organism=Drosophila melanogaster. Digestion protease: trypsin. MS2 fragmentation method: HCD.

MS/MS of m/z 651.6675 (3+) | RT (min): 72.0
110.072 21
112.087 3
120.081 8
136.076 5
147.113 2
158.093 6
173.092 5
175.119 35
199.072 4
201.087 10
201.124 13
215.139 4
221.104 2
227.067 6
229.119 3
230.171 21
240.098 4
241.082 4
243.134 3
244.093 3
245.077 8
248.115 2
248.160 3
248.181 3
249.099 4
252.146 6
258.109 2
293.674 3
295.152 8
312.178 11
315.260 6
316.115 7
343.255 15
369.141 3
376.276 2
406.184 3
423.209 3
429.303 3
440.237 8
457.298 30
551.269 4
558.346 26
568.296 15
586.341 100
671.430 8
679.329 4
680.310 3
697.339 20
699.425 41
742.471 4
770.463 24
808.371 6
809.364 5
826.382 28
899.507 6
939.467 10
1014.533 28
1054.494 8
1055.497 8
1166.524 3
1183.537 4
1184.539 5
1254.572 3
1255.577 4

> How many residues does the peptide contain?
Length: 14 residues.

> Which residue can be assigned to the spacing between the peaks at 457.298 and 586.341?
The gap comes to 129.043. The residue that fits is glutamate (E), residue mass 129.043.

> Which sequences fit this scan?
{"(tmt)-LNELAEDIEEQQHR": 0.99}

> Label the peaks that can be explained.
- immonium H, 110.07
- immonium R-NH3, 112.09
- y1-NH3, 158.09
- internal-AE-CO, 173.09
- y1, 175.12
- internal-AE, 201.09
- internal-DI-CO, 201.12
- internal-EL-CO, 215.14
- internal-ED-H2O, 227.07
- internal-DI, 229.12
- cleaved tag, 230.17
- internal-EQ-H2O, 240.10
- internal-EL, 243.13
- internal-NE, 244.09
- internal-ED, 245.08
- internal-EQ, 258.11
- y2-NH3, 295.15
- y2, 312.18
- a1, 315.26
- internal-AED, 316.12
- b1, 343.26
- y3-NH3, 423.21
- a2, 429.30
- y3, 440.24
- b2, 457.30
- y4-NH3, 551.27
- a3, 558.35
- y4, 568.30
- b3, 586.34
- a4, 671.43
- y5-H2O, 679.33
- y5-NH3, 680.31
- y5, 697.34
- b4, 699.43
- a5, 742.47
- b5, 770.46
- y6-H2O, 808.37
- y6, 826.38
- b6, 899.51
- y7, 939.47
- b7, 1014.53
- y8, 1054.49
- y8 M+1, 1055.50
- y9, 1183.54
- y9 M+1, 1184.54
- y10, 1254.57